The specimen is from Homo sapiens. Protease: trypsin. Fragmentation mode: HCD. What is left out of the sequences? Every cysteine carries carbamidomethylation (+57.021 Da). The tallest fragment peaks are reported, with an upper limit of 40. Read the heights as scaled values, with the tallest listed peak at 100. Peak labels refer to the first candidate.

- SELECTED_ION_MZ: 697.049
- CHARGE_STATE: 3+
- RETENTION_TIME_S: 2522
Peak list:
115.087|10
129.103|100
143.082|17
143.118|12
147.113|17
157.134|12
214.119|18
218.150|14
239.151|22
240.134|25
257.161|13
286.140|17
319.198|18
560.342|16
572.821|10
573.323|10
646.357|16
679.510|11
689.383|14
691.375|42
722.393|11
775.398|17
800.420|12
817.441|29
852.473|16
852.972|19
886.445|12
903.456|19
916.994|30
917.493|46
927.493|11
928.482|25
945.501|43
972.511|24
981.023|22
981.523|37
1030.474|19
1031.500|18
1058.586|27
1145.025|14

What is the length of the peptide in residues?
The peptide is 17 residues long.

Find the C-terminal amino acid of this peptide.
K, lysine.

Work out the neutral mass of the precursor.
2088.125 Da, which is the difference m/z − 1.00728 multiplied by 3.

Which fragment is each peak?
{"147.113": "y1 +K", "218.150": "y2 +A", "319.198": "y3 +T", "560.342": "y5 +LQ", "689.383": "y6 +E", "817.441": "y7 +Q", "945.501": "y8 +Q", "1058.586": "y9 +I", "722.393": "y12++ +EQK", "852.473": "y14++ +FL", "916.994": "y15++ +E", "981.023": "y16++ +Q", "257.161": "b2 +KQ", "646.357": "b5 +EFL", "775.398": "b6 +E", "903.456": "b7 +Q", "572.821": "b9++ +KI", "129.103": "y1-H2O", "800.420": "y7-NH3", "927.493": "y8-H2O", "928.482": "y8-NH3", "972.511": "y16-NH3++", "239.151": "b2-H2O", "240.134": "b2-NH3", "691.375": "p-NH3+++", "573.323": "b9++ iso1", "852.972": "y14++ iso1", "917.493": "y15++ iso1", "981.523": "y16++ iso1"}

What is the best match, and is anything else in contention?
#1 KQEFLEQKIQQELQTAK (confidence 99%)

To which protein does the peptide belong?
Charged multivesicular body protein 4a (CHMP4A, Q9BY43), residues 36 to 52.